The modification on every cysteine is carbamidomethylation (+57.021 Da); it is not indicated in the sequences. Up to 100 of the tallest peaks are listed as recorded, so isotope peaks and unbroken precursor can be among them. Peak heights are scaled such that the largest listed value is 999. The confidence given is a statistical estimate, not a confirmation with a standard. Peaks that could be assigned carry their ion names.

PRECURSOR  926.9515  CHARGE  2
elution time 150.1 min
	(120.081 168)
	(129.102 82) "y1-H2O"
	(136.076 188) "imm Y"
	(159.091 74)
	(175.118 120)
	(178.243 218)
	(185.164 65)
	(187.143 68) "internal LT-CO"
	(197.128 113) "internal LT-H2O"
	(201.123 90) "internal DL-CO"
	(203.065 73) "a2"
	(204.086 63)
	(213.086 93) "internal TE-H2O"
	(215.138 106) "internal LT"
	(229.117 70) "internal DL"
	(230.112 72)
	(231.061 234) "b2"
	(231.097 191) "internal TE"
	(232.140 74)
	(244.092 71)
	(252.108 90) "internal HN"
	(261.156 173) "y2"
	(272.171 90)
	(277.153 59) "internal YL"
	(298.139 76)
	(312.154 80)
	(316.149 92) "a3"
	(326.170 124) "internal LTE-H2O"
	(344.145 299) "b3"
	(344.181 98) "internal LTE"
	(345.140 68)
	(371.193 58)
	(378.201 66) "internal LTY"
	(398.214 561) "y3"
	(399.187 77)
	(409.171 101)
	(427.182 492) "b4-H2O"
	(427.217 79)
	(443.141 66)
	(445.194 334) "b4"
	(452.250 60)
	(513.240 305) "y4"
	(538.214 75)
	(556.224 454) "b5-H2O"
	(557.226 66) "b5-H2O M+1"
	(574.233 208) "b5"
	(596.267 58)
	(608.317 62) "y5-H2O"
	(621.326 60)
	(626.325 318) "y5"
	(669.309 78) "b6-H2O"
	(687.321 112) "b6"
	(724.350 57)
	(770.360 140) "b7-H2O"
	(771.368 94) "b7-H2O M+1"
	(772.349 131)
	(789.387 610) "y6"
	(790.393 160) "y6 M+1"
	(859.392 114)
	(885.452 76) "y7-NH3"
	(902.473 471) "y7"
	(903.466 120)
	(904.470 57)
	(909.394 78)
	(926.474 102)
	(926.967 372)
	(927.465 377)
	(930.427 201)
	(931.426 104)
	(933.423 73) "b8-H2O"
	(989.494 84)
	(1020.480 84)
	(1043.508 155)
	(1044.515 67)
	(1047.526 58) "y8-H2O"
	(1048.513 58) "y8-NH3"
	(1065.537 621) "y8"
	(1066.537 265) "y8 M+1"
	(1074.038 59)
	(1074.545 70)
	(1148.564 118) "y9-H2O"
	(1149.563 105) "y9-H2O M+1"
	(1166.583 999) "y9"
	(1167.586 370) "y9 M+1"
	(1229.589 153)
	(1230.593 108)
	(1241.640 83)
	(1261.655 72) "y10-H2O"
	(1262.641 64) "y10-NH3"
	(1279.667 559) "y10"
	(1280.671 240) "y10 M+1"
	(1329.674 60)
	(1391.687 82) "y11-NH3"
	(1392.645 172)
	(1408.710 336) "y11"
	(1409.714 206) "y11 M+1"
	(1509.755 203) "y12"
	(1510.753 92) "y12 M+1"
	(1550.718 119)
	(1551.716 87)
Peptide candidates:
1. DDLTELTYLYLDHNK [99%]
Modified residues: none | Mass error: -0.3 ppm | Bond coverage: 12 of 14 | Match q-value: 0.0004 | Precursor neutral mass: 1851.888 Da | Cleavage: one end was not made by the enzyme | Residues whose order the peaks leave open: N14-K15

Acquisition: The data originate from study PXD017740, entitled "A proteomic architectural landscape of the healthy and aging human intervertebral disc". Taxonomy: Homo sapiens. Sample conditions: material: intervertebral disc; extract: 4M guanidine hydrochloride extract, tryptic peptides; fraction: high pH reversed-phase fraction 2. The digesting enzyme was trypsin. The instrument was Orbitrap Fusion Lumos, and the fragmentation method was HCD.